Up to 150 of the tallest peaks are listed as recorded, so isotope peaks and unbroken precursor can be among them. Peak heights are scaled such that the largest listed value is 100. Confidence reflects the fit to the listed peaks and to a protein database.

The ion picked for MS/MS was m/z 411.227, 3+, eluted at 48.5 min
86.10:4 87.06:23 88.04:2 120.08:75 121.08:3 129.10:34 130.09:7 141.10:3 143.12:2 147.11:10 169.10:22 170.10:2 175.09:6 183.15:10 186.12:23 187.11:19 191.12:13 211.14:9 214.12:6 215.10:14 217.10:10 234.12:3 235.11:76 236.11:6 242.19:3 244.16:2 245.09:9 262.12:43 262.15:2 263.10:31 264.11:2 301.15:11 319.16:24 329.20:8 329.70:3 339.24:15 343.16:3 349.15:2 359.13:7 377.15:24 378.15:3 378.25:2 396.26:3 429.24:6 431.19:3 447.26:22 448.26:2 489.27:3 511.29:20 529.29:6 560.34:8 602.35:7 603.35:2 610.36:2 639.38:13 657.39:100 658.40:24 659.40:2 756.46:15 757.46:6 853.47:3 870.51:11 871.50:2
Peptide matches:
#1 VDFNVPLKGDK - 0.99
Modified residues: none; Elemental formula: C56H90N14O17; Monoisotopic mass: 1230.6608 Da; Share of listed intensity explained: 86%; Bond coverage: 8 of 10; Protein's organism: Dreissena polymorpha; Measured neutral mass: 1230.659 Da
Annotated peaks:
ion	m/z
y6	657.39
internal DF-CO	235.11
imm. F	120.08
internal FN	262.12
y1-H2O	129.10
internal DF	263.10
internal DFN	377.15
y3	319.16
y6 M+1	658.40
internal KG	186.12
imm. N	87.06
y4	447.26
internal PLKGD	511.29
a2	187.11
y7	756.46
internal PLK	339.24
b2	215.10
y6-H2O	639.38
y3-H2O	301.15
y8	870.51
internal PL-CO	183.15
y1	147.11
internal PL	211.14
y5	560.34
y6(2+)	329.20
y1-NH3	130.09
internal DF-CO M+1	236.11
y4-H2O	429.24
internal NV	214.12
imm. L/I	86.10
imm. F M+1	121.08
y8-NH3	853.47
internal FN-CO	234.12
internal DFN M+1	378.15
y6(2+) M+1	329.70
internal PLKG	396.26
internal LK	242.19
y4 M+1	448.26
imm. D	88.04
y6 M+2	659.40
internal DF M+1	264.11

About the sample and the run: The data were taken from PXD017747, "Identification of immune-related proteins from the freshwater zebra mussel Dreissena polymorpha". Sample source (organism): Dreissena polymorpha. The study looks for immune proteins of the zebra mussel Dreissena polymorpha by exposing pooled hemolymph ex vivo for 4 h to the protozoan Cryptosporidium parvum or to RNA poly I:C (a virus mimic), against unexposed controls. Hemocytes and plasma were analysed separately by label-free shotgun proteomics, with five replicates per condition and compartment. Enzyme used for proteolysis: trypsin. For these measurements the instrument was Q Exactive HF.